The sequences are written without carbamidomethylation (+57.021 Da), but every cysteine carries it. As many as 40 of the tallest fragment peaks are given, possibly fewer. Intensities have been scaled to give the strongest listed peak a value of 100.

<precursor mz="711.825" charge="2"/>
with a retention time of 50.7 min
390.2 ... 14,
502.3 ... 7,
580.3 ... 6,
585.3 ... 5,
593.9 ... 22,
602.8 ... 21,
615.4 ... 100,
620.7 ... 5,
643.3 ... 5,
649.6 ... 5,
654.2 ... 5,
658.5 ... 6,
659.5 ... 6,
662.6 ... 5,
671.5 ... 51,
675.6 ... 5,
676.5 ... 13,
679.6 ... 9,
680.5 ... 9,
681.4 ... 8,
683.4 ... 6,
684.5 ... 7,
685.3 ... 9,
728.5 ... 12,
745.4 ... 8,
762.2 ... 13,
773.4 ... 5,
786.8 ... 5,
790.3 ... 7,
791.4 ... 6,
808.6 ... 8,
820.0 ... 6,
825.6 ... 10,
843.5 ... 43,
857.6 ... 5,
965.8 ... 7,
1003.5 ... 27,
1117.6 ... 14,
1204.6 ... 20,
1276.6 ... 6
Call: AFSNCS(+27.99)LPQGWK [fairly high]
PTMs: formylation on S6; Chemical formula: C63H91N17O19S; Calculated monoisotopic mass: 1421.6398 Da; Intensity explained: 59%; Bond coverage: 9 of 11; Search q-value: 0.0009
Fragment ions:
615.4  y5
843.5  y7
1003.5  y8
593.9  y10-H2O(2+)
602.8  y10(2+)
1204.6  y10
390.2  y3
1117.6  y9
676.5  y11(2+)
728.5  y6
790.3  b7-H2O
502.3  y8(2+)
580.3  b5
1276.6  b11

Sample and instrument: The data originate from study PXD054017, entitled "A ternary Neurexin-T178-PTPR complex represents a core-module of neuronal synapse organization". The study's record names Mus musculus and Rattus norvegicus. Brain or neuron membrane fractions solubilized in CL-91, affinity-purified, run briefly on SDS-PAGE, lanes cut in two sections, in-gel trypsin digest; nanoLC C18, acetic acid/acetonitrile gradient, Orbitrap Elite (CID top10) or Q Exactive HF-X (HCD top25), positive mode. The sample: material: brain membrane fraction; treatment: affinity purification with anti-GBRG2; method: Orbitrap Elite, CID top10. The protease here was trypsin. Peptide fragmentation: CID. Fragment tolerance: 0.5 m/z.